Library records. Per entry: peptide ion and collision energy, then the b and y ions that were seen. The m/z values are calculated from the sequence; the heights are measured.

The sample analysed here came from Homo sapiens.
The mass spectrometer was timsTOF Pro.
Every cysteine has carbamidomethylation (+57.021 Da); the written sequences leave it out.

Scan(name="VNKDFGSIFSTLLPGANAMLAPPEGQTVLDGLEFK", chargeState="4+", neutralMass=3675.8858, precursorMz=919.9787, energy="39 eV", peak_mz=[294.181, 423.224, 548.277, 593.329, 604.309, 655.343, 708.356, 711.885, 765.396, 821.440, 824.441, 857.457, 861.446, 916.981, 920.509, 982.501, 1008.515, 1021.556, 1039.043, 1074.562, 1128.073, 1184.615, 1206.636, 1335.679, 1422.763, 1529.785], I=[79, 62, 55, 40, 41, 28, 40, 50, 100, 58, 24, 72, 36, 96, 34, 51, 24, 40, 34, 88, 47, 97, 34, 16, 8, 58], ann=["y2", "y3", "b10^2", "y5", "b5", "b12^2", "y6", "b13^2", "y14^2", "y7", "b16^2", "y16^2", "b8", "b18^2", "y8", "b19^2", "b9", "y9", "b20^2", "b21^2", "y22^2", "y23^2", "y11", "y12", "b13", "y14"])

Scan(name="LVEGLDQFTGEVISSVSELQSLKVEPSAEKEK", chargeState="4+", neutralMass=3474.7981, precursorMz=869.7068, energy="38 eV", peak_mz=[342.202, 399.224, 512.308, 627.335, 691.362, 736.901, 755.393, 788.415, 793.443, 901.481, 902.462, 917.457, 951.015, 994.531, 1003.509, 1016.526, 1038.047, 1060.531, 1094.589, 1144.123, 1144.621, 1189.573, 1287.679, 1288.642, 1344.737, 1361.213], I=[51, 41, 30, 66, 28, 43, 44, 41, 80, 100, 66, 11, 56, 48, 27, 30, 50, 38, 56, 37, 38, 35, 46, 78, 35, 34], ann=["b3", "b4", "b5", "b6", "y6", "y13^2", "b7", "y7", "y14^2", "y16^2", "b8", "y8", "y17^2", "y18^2", "b9", "y9", "y19^2", "b10", "y20^2", "y21^2", "y10", "b11", "y24^2", "b12", "y12", "y25^2"])

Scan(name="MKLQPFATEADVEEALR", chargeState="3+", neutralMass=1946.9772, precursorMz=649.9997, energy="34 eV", peak_mz=[260.143, 288.203, 358.701, 359.240, 373.207, 373.227, 451.733, 488.283, 501.285, 617.325, 716.394, 724.357, 745.407, 816.444, 831.421, 902.458, 917.491, 1031.500, 1046.534, 1132.548, 1203.585, 1232.598], I=[43, 34, 39, 38, 33, 23, 4, 43, 27, 57, 38, 34, 50, 35, 100, 70, 16, 23, 31, 28, 43, 24], ann=["b2", "y2", "y6^2", "y3", "b6^2", "b3", "y8^2", "y4", "b4", "y5", "y6", "y13^2", "b6", "b7", "y7", "y8", "b8", "y9", "b9", "y10", "y11", "b11"])

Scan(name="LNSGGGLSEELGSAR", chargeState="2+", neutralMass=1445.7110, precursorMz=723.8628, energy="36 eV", peak_mz=[390.210, 599.315, 761.379, 848.411, 944.432, 961.495, 1018.516, 1057.516, 1075.538, 1114.537, 1132.559, 1219.591, 1272.607], I=[100, 99, 100, 80, 51, 73, 81, 71, 59, 74, 69, 65, 58], ann=["y4", "b7", "y7", "y8", "b10", "y9", "y10", "b11", "y11", "b12", "y12", "y13", "b14"])

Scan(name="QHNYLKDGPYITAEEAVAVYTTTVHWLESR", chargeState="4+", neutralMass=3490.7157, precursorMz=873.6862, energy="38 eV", peak_mz=[262.151, 414.212, 514.270, 543.231, 564.793, 608.791, 656.315, 665.333, 690.357, 696.849, 715.857, 746.383, 781.902, 827.416, 831.436, 866.954, 880.418, 915.936, 926.484, 931.476, 956.458, 995.997, 1000.989, 1027.532, 1031.516, 1082.039, 1354.664], I=[51, 99, 48, 71, 100, 68, 35, 67, 46, 91, 56, 39, 67, 54, 61, 69, 33, 73, 26, 60, 40, 35, 40, 43, 35, 90, 7], ann=["y2", "y6^2", "y8^2", "b4", "y9^2", "b10^2", "b5", "b11^2", "y5", "y11^2", "b12^2", "y12^2", "y13^2", "y6", "y14^2", "y15^2", "b15^2", "b16^2", "y7", "y16^2", "b8", "y17^2", "b18^2", "y8", "y18^2", "y19^2", "y24^2"])

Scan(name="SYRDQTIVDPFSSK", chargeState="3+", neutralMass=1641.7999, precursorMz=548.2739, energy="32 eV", peak_mz=[321.177, 432.714, 468.245, 522.231, 565.298, 650.289, 680.325, 751.337, 779.393, 864.421, 892.477, 1078.516], I=[51, 100, 47, 74, 69, 25, 42, 63, 59, 58, 12, 31], ann=["y3", "b7^2", "y4", "b4", "y5", "b5", "y6", "b6", "y7", "b7", "y8", "b9"])

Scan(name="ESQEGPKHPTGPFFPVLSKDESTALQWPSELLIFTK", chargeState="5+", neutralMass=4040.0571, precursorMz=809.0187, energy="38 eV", peak_mz=[248.160, 395.229, 508.313, 524.308, 531.205, 574.770, 621.397, 696.831, 734.481, 756.352, 770.365, 863.524, 867.477, 868.426, 893.411, 924.968, 950.556, 1032.531, 1047.609, 1154.566, 1233.688, 1248.606, 1284.124, 1340.666], I=[65, 51, 32, 100, 52, 19, 49, 63, 36, 38, 79, 7, 37, 59, 50, 51, 30, 40, 8, 35, 36, 64, 34, 50], ann=["y2", "y3", "y4", "y9^2", "b5", "b11^2", "y5", "b13^2", "y6", "b7", "b14^2", "y7", "y15^2", "b16^2", "b8", "b17^2", "y8", "b19^2", "y9", "b21^2", "y10", "b23^2", "b24^2", "b25^2"])

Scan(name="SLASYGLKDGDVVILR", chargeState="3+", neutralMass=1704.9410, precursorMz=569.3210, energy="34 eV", peak_mz=[401.287, 500.355, 507.801, 592.854, 599.424, 674.385, 714.451, 717.901, 753.420, 771.472, 886.499, 1014.594, 1107.532, 1127.678, 1184.700], I=[76, 61, 22, 42, 48, 28, 35, 28, 69, 100, 81, 36, 52, 53, 12], ann=["y3", "y4", "y9^2", "y11^2", "y5", "y12^2", "y6", "y13^2", "y14^2", "y7", "y8", "y9", "b11", "y10", "y11"])

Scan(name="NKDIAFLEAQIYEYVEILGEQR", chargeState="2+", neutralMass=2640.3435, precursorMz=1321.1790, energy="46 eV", peak_mz=[358.172, 471.256, 542.293, 602.326, 715.410, 802.446, 844.452, 1002.525], I=[100, 97, 78, 83, 49, 29, 34, 11], ann=["b3", "b4", "b5", "y5", "y6", "b7", "y7", "b9"])

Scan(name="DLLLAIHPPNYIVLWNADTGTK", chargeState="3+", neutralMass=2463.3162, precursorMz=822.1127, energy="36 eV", peak_mz=[229.118, 342.202, 406.230, 446.712, 521.257, 552.788, 592.294, 639.408, 706.337, 776.466, 892.416, 913.465, 1005.500, 1005.526, 1104.568, 1118.610, 1247.678, 1459.831], I=[87, 28, 30, 64, 50, 100, 37, 39, 78, 45, 57, 52, 34, 55, 28, 21, 46, 55], ann=["b2", "b3", "y4", "y8^2", "y5", "y10^2", "y6", "b6", "y7", "b7", "y8", "y16^2", "y9", "y18^2", "y10", "y20^2", "b11", "b13"])